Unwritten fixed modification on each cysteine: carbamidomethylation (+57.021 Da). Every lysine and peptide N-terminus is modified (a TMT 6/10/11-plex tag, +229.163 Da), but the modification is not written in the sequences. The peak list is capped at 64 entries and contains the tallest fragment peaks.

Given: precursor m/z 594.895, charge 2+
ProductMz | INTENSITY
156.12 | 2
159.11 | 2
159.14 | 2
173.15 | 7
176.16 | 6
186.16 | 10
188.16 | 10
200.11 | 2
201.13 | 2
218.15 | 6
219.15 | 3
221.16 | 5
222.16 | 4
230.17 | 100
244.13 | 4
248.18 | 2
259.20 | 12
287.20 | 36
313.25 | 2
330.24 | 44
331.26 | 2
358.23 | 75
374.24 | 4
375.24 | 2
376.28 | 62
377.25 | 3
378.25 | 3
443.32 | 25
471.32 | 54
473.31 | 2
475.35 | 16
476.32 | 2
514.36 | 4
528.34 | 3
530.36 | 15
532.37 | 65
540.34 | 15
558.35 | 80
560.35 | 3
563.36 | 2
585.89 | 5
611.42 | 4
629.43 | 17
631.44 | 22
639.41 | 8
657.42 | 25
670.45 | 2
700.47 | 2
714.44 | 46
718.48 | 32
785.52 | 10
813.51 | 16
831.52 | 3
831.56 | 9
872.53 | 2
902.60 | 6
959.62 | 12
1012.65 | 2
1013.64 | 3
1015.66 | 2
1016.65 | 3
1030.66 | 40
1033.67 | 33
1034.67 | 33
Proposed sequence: GALSVGVK
Est. probability: 99%
Mods: only the fixed ones
Calculated mass: 1187.7644 Da
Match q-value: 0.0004
Neutral mass: 1187.775 Da
Residues the ladder does not order: none
What each peak is: 376.28 = y1 +K, 475.35 = y2 +V, 532.37 = y3 +G, 631.44 = y4 +V, 718.48 = y5 +S, 831.56 = y6 +L, 902.60 = y7 +A, 287.20 = b1 +G, 358.23 = b2 +A, 471.32 = b3 +L, 558.35 = b4 +S, 657.42 = b5 +V, 714.44 = b6 +G, 813.51 = b7 +V, 514.36 = y3-H2O, 700.47 = y5-H2O, 540.34 = b4-H2O, 639.41 = b5-H2O, 259.20 = a1, 330.24 = a2, 443.32 = a3, 530.36 = a4, 629.43 = a5, 785.52 = a7, 585.89 = precursor-H2O++, 201.13 = int. LS, 244.13 = int. SVG, 230.17 = whole tag

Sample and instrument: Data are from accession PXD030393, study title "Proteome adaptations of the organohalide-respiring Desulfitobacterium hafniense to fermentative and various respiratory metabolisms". This sample is of Desulfitobacterium hafniense DCB-2 origin. Recorded for this sample: strain: DCB-2; material: cells; extract: OFF-Gel peptide fraction; fraction: 12. Enzyme: trypsin. Instrument: Orbitrap Fusion Lumos (fragmentation by HCD).